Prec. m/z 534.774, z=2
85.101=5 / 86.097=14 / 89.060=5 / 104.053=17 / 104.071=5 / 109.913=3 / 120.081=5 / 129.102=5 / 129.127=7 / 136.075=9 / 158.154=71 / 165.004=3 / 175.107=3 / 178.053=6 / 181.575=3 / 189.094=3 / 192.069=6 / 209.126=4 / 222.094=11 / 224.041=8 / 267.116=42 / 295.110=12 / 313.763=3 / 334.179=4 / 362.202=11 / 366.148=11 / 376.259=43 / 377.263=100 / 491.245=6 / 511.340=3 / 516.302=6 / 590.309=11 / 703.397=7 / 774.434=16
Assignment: MYAIVETGGK (confidence 0.99)
PTMs: none
Calculated mass: 1067.5321 Da
Intensity explained: 34%
Bond coverage: 5 of 9
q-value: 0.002
Source protein: Large ribosomal subunit protein bL21 (rplU, A0A2Z6B3G8)
Order taken from the database: M1-Y2, T7-K10
Fragment assignments:
86.097,imm. L/I
104.053,imm. M
129.102,y1-H2O
136.075,imm. Y
267.116,a2
295.110,b2
362.202,y4
366.148,b3
491.245,y5
590.309,y6
703.397,y7
774.434,y8

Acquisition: The sample was sourced from Desulfovibrio ferrophilus. The study looks for proteins that may take part in cathodic electron uptake by the iron-corroding sulfate reducer Desulfovibrio ferrophilus IS5. Whole-cell proteomes were profiled. Sample conditions: strain: IS5; material: whole cells. Enzymatic digestion was performed using trypsin. Recorded on Q Exactive HF.